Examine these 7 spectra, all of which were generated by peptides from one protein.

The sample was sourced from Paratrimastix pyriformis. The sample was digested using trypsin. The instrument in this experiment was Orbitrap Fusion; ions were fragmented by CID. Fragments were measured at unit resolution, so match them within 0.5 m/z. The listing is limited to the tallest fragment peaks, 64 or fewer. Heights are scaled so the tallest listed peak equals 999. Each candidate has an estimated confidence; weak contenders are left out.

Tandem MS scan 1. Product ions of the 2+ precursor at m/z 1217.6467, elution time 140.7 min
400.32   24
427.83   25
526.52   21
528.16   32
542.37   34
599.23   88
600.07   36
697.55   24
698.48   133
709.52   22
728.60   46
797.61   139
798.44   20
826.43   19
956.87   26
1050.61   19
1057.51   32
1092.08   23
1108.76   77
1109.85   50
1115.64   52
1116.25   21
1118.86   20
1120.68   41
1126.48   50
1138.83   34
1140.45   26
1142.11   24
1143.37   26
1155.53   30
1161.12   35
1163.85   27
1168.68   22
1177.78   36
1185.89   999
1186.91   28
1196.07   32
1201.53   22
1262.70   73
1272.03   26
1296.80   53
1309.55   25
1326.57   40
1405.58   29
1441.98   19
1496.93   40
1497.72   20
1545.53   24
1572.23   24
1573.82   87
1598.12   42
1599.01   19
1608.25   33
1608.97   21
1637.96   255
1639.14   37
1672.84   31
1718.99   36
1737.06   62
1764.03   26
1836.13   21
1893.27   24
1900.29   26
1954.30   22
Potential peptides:
1. [+229.1629]-GLQAVVPVDYLNVM[+15.9949]TGDELR, probability 99%
Fragment ions:
400.32   24 <?>
427.83   25 <?>
526.52   21 <?>
528.16   32 <?>
542.37   34 <?>
599.23   88 <b4>
600.07   36 <b4 isotope>
697.55   24 <?>
698.48   133 <b5>
709.52   22 <?>
728.60   46 <?>
797.61   139 <b6>
798.44   20 <b6 isotope>
826.43   19 <?>
956.87   26 <?>
1050.61   19 <y9>
1057.51   32 <?>
1092.08   23 <?>
1108.76   77 <b9>
1109.85   50 <b9 isotope>
1115.64   52 <?>
1116.25   21 <?>
1118.86   20 <?>
1120.68   41 <?>
1126.48   50 <?>
1138.83   34 <?>
1140.45   26 <?>
1142.11   24 <?>
1143.37   26 <?>
1155.53   30 <?>
1161.12   35 <?>
1163.85   27 <y10>
1168.68   22 <?>
1177.78   36 <?>
1185.89   999 <?>
1186.91   28 <?>
1196.07   32 <?>
1201.53   22 <?>
1262.70   73 <?>
1272.03   26 <?>
1296.80   53 <?>
1309.55   25 <?>
1326.57   40 <?>
1405.58   29 <?>
1441.98   19 <?>
1496.93   40 <?>
1497.72   20 <?>
1545.53   24 <?>
1572.23   24 <?>
1573.82   87 <?>
1598.12   42 <b13>
1599.01   19 <b13 isotope>
1608.25   33 <?>
1608.97   21 <?>
1637.96   255 <y14>
1639.14   37 <y14 isotope>
1672.84   31 <?>
1718.99   36 <y15-H2O>
1737.06   62 <y15>
1764.03   26 <?>
1836.13   21 <y16>
1893.27   24 <?>
1900.29   26 <?>
1954.30   22 <?>

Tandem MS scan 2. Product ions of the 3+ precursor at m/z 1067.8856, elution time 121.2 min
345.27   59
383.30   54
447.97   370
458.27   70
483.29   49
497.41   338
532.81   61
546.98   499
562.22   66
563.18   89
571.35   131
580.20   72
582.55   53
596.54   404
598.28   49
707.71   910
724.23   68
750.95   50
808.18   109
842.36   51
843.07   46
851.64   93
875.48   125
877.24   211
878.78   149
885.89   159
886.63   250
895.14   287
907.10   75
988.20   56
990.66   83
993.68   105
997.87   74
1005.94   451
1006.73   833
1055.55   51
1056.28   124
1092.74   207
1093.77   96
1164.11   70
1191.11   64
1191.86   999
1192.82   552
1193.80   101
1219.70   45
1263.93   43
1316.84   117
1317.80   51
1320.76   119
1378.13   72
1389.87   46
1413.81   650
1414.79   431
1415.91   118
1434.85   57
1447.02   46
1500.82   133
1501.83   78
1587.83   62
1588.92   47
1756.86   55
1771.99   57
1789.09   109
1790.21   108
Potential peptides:
1. [+229.1629]-DLIHGEVVVPTGPASSPPSAADQALDLC[+57.0215]R, probability 99%
Fragment ions:
345.27   59 <b1>
383.30   54 <b5^2>
447.97   370 <b6^2>
458.27   70 <b2>
483.29   49 <?>
497.41   338 <b7^2>
532.81   61 <?>
546.98   499 <b8^2>
562.22   66 <?>
563.18   89 <y4>
571.35   131 <b3>
580.20   72 <?>
582.55   53 <?>
596.54   404 <b9^2>
598.28   49 <?>
707.71   910 <y13^2>
724.23   68 <b12^2>
750.95   50 <y14^2>
808.18   109 <b14^2>
842.36   51 <?>
843.07   46 <?>
851.64   93 <b15^2>
875.48   125 <y7>
877.24   211 <?>
878.78   149 <y17^2>
885.89   159 <?>
886.63   250 <?>
895.14   287 <b16^2>
907.10   75 <y18^2>
988.20   56 <?>
990.66   83 <y8>
993.68   105 <b7>
997.87   74 <?>
1005.94   451 <y20^2>
1006.73   833 <?>
1055.55   51 <y21^2>
1056.28   124 <?>
1092.74   207 <b8>
1093.77   96 <b8 isotope>
1164.11   70 <b22^2>
1191.11   64 <?>
1191.86   999 <b9>
1192.82   552 <b9 isotope>
1193.80   101 <?>
1219.70   45 <y11>
1263.93   43 <b24^2>
1316.84   117 <y12>
1317.80   51 <y12 isotope>
1320.76   119 <?>
1378.13   72 <b26^2>
1389.87   46 <b11>
1413.81   650 <y13>
1414.79   431 <y13 isotope>
1415.91   118 <?>
1434.85   57 <?>
1447.02   46 <b12>
1500.82   133 <y14>
1501.83   78 <y14 isotope>
1587.83   62 <y15>
1588.92   47 <y15 isotope>
1756.86   55 <?>
1771.99   57 <?>
1789.09   109 <b16>
1790.21   108 <b16 isotope>

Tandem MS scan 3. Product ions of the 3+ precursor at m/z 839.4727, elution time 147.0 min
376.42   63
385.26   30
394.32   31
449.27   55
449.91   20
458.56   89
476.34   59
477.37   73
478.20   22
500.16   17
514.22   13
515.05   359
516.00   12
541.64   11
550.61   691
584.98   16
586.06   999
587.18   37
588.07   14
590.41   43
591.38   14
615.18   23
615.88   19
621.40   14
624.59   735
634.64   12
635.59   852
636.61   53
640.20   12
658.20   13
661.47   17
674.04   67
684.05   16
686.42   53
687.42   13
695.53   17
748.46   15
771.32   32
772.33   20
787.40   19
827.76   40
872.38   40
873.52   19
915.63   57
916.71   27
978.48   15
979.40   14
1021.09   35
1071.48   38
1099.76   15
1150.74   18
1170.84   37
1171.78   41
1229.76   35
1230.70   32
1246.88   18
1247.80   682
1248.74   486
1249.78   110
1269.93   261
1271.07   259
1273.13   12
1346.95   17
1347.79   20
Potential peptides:
1. [+229.1629]-FVPLTQLAAVPGDDDSALTK[+229.1629], probability 99%
Fragment ions:
376.42   63 <y1>
385.26   30 <?>
394.32   31 <?>
449.27   55 <?>
449.91   20 <?>
458.56   89 <b6^2 or b2-H2O>
476.34   59 <b2>
477.37   73 <y2>
478.20   22 <y2 isotope>
500.16   17 <?>
514.22   13 <?>
515.05   359 <b7^2>
516.00   12 <?>
541.64   11 <?>
550.61   691 <b8^2>
584.98   16 <?>
586.06   999 <b9^2>
587.18   37 <?>
588.07   14 <?>
590.41   43 <y3>
591.38   14 <y3 isotope>
615.18   23 <?>
615.88   19 <?>
621.40   14 <?>
624.59   735 <y10^2>
634.64   12 <?>
635.59   852 <b10^2>
636.61   53 <?>
640.20   12 <?>
658.20   13 <?>
661.47   17 <?>
674.04   67 <y11^2>
684.05   16 <?>
686.42   53 <b4>
687.42   13 <b4 isotope>
695.53   17 <?>
748.46   15 <?>
771.32   32 <?>
772.33   20 <?>
787.40   19 <?>
827.76   40 <b14^2>
872.38   40 <?>
873.52   19 <?>
915.63   57 <b6>
916.71   27 <b6 isotope>
978.48   15 <?>
979.40   14 <?>
1021.09   35 <?>
1071.48   38 <?>
1099.76   15 <?>
1150.74   18 <?>
1170.84   37 <b9>
1171.78   41 <?>
1229.76   35 <y10-H2O>
1230.70   32 <?>
1246.88   18 <?>
1247.80   682 <y10>
1248.74   486 <y10 isotope>
1249.78   110 <?>
1269.93   261 <b10>
1271.07   259 <b10 isotope>
1273.13   12 <?>
1346.95   17 <?>
1347.79   20 <?>

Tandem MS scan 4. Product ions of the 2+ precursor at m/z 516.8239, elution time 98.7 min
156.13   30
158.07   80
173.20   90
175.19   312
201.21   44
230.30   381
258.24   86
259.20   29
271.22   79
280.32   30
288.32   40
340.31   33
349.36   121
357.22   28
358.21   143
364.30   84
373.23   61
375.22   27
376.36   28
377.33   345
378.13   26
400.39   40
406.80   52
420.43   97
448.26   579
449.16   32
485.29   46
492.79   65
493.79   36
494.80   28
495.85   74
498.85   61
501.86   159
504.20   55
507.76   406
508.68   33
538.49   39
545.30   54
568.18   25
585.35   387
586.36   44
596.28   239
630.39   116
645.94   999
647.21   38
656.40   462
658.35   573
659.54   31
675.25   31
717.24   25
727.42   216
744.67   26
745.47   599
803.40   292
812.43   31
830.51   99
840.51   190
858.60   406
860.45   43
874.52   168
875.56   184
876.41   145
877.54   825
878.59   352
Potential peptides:
1. [+229.1629]-FAPISLR, probability 99%
Fragment ions:
156.13   30 <?>
158.07   80 <y1-NH3>
173.20   90 <?>
175.19   312 <y1>
201.21   44 <?>
230.30   381 <?>
258.24   86 <?>
259.20   29 <?>
271.22   79 <y2-NH3>
280.32   30 <?>
288.32   40 <y2>
340.31   33 <?>
349.36   121 <a1>
357.22   28 <y3-H2O>
358.21   143 <y3-NH3>
364.30   84 <?>
373.23   61 <?>
375.22   27 <y3>
376.36   28 <?>
377.33   345 <b1>
378.13   26 <?>
400.39   40 <?>
406.80   52 <?>
420.43   97 <a2>
448.26   579 <b2>
449.16   32 <b2 isotope>
485.29   46 <?>
492.79   65 <?>
493.79   36 <?>
494.80   28 <?>
495.85   74 <?>
498.85   61 <?>
501.86   159 <?>
504.20   55 <?>
507.76   406 <precursor-H2O^2>
508.68   33 <?>
538.49   39 <?>
545.30   54 <b3>
568.18   25 <?>
585.35   387 <y5>
586.36   44 <y5 isotope>
596.28   239 <?>
630.39   116 <a4>
645.94   999 <?>
647.21   38 <?>
656.40   462 <y6>
658.35   573 <b4>
659.54   31 <b4 isotope>
675.25   31 <?>
717.24   25 <?>
727.42   216 <b5-H2O>
744.67   26 <?>
745.47   599 <b5>
803.40   292 <?>
812.43   31 <?>
830.51   99 <a6>
840.51   190 <b6-H2O>
858.60   406 <b6>
860.45   43 <?>
874.52   168 <?>
875.56   184 <?>
876.41   145 <?>
877.54   825 <?>
878.59   352 <?>

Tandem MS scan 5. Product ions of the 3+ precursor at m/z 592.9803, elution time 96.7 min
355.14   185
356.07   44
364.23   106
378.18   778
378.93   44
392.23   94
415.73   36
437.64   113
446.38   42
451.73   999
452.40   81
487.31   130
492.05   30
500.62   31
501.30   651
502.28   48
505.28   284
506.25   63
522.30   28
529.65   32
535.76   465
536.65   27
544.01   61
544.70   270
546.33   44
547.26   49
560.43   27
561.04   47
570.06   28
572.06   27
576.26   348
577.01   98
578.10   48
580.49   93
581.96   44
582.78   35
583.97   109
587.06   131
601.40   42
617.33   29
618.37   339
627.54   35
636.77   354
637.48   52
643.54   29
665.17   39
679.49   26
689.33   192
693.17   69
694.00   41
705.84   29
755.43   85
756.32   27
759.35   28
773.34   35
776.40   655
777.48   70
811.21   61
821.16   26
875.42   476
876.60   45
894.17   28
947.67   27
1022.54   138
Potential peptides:
1. [+229.1629]-DTTAHFVSLAIC[+57.0215]GR, probability 99%
Fragment ions:
355.14   185 <?>
356.07   44 <?>
364.23   106 <?>
378.18   778 <b5^2>
378.93   44 <?>
392.23   94 <y3>
415.73   36 <?>
437.64   113 <?>
446.38   42 <b2>
451.73   999 <b6^2>
452.40   81 <?>
487.31   130 <y4-H2O>
492.05   30 <?>
500.62   31 <?>
501.30   651 <b7^2>
502.28   48 <?>
505.28   284 <y4>
506.25   63 <y4 isotope>
522.30   28 <?>
529.65   32 <?>
535.76   465 <b8-H2O^2>
536.65   27 <?>
544.01   61 <?>
544.70   270 <b8^2>
546.33   44 <?>
547.26   49 <b3>
560.43   27 <?>
561.04   47 <?>
570.06   28 <?>
572.06   27 <?>
576.26   348 <y5>
577.01   98 <?>
578.10   48 <?>
580.49   93 <y10^2>
581.96   44 <?>
582.78   35 <?>
583.97   109 <?>
587.06   131 <precursor-H2O^3>
601.40   42 <?>
617.33   29 <?>
618.37   339 <b4>
627.54   35 <?>
636.77   354 <b10^2>
637.48   52 <?>
643.54   29 <?>
665.17   39 <?>
679.49   26 <?>
689.33   192 <y6>
693.17   69 <?>
694.00   41 <?>
705.84   29 <?>
755.43   85 <b5>
756.32   27 <b5 isotope>
759.35   28 <?>
773.34   35 <?>
776.40   655 <y7>
777.48   70 <y7 isotope>
811.21   61 <?>
821.16   26 <?>
875.42   476 <y8>
876.60   45 <y8 isotope>
894.17   28 <?>
947.67   27 <?>
1022.54   138 <y9>

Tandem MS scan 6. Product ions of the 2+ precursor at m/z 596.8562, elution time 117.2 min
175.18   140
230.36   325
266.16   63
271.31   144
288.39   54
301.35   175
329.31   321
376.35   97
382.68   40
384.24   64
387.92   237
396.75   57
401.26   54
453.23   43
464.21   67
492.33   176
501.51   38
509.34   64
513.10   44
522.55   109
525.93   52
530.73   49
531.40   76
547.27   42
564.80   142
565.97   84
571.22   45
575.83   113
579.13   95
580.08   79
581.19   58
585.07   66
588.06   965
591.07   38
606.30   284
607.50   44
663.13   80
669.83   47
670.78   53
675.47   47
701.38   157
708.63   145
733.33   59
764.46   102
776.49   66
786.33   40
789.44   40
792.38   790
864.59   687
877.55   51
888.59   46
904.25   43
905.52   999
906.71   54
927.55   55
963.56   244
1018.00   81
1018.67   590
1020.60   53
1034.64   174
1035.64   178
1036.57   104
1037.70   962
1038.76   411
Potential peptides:
1. [+229.1629]-VYNWLLR, probability 99%
Fragment ions:
175.18   140 <y1>
230.36   325 <?>
266.16   63 <?>
271.31   144 <y2-NH3>
288.39   54 <y2>
301.35   175 <a1>
329.31   321 <b1>
376.35   97 <?>
382.68   40 <?>
384.24   64 <y3-NH3>
387.92   237 <?>
396.75   57 <?>
401.26   54 <y3>
453.23   43 <?>
464.21   67 <a2>
492.33   176 <b2>
501.51   38 <?>
509.34   64 <?>
513.10   44 <?>
522.55   109 <?>
525.93   52 <?>
530.73   49 <?>
531.40   76 <?>
547.27   42 <?>
564.80   142 <?>
565.97   84 <?>
571.22   45 <?>
575.83   113 <?>
579.13   95 <?>
580.08   79 <?>
581.19   58 <?>
585.07   66 <?>
588.06   965 <precursor-H2O^2>
591.07   38 <?>
606.30   284 <b3>
607.50   44 <b3 isotope>
663.13   80 <?>
669.83   47 <?>
670.78   53 <?>
675.47   47 <?>
701.38   157 <y5>
708.63   145 <?>
733.33   59 <?>
764.46   102 <a4>
776.49   66 <?>
786.33   40 <?>
789.44   40 <?>
792.38   790 <b4>
864.59   687 <y6>
877.55   51 <a5>
888.59   46 <b5-NH3>
904.25   43 <?>
905.52   999 <b5>
906.71   54 <b5 isotope>
927.55   55 <?>
963.56   244 <?>
1018.00   81 <?>
1018.67   590 <b6>
1020.60   53 <?>
1034.64   174 <?>
1035.64   178 <?>
1036.57   104 <?>
1037.70   962 <?>
1038.76   411 <?>

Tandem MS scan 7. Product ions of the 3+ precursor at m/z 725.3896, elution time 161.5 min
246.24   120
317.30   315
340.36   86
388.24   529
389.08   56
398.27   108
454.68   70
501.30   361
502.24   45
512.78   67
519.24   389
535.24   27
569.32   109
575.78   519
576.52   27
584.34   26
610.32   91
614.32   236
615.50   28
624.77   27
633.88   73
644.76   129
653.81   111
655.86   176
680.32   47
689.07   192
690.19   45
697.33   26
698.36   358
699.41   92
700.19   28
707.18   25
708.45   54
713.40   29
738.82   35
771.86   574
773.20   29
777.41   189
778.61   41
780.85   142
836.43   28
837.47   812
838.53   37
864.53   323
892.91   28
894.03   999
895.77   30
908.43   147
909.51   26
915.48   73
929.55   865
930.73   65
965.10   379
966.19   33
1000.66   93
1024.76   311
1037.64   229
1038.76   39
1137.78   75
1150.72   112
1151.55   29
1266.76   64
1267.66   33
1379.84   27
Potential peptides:
1. [+229.1629]-FASYPIELC[+57.0215]SYLLAAAR, probability 99%
Fragment ions:
246.24   120 <y2>
317.30   315 <y3>
340.36   86 <?>
388.24   529 <y4>
389.08   56 <y4 isotope>
398.27   108 <b5^2>
454.68   70 <?>
501.30   361 <y5>
502.24   45 <y5 isotope>
512.78   67 <y9^2>
519.24   389 <?>
535.24   27 <b3>
569.32   109 <y10^2>
575.78   519 <b8^2>
576.52   27 <?>
584.34   26 <?>
610.32   91 <?>
614.32   236 <y6>
615.50   28 <y6 isotope>
624.77   27 <?>
633.88   73 <y11^2>
644.76   129 <?>
653.81   111 <?>
655.86   176 <b9^2>
680.32   47 <b4-H2O>
689.07   192 <?>
690.19   45 <?>
697.33   26 <?>
698.36   358 <b4>
699.41   92 <?>
700.19   28 <?>
707.18   25 <?>
708.45   54 <?>
713.40   29 <?>
738.82   35 <y13^2>
771.86   574 <b11-H2O^2>
773.20   29 <?>
777.41   189 <y7>
778.61   41 <y7 isotope>
780.85   142 <b11^2>
836.43   28 <?>
837.47   812 <b12^2>
838.53   37 <?>
864.53   323 <y8>
892.91   28 <?>
894.03   999 <b13^2>
895.77   30 <?>
908.43   147 <b6>
909.51   26 <b6 isotope>
915.48   73 <?>
929.55   865 <b14^2>
930.73   65 <?>
965.10   379 <b15^2>
966.19   33 <?>
1000.66   93 <b16^2>
1024.76   311 <y9>
1037.64   229 <b7>
1038.76   39 <b7 isotope>
1137.78   75 <y10>
1150.72   112 <b8>
1151.55   29 <b8 isotope>
1266.76   64 <y11>
1267.66   33 <y11 isotope>
1379.84   27 <y12>

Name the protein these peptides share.
HECT E3 ubiquitin ligase (PAPYR_11101, A0ABQ8U8Q8).